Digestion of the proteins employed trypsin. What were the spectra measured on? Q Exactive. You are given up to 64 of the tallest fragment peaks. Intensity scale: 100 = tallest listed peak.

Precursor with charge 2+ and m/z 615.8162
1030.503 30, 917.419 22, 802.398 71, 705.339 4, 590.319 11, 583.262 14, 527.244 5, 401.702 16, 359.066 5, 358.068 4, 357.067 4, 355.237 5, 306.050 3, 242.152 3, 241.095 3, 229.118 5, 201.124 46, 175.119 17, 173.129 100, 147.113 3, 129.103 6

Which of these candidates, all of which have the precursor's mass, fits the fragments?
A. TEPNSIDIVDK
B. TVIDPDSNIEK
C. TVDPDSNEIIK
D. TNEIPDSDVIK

Answer B: TVIDPDSNIEK. b and y ions matched to peaks: 1 for A, 8 for B, 3 for C and 1 for D.

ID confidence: very high
Assignments:
m/z 147.113: y1
m/z 590.319: y5
m/z 705.339: y6
m/z 802.398: y7
m/z 401.702: y7++
m/z 917.419: y8
m/z 1030.503: y9
m/z 201.124: b2
m/z 129.103: y1-H2O
m/z 173.129: a2
m/z 229.118: internal-ID
m/z 527.244: internal-PDSNI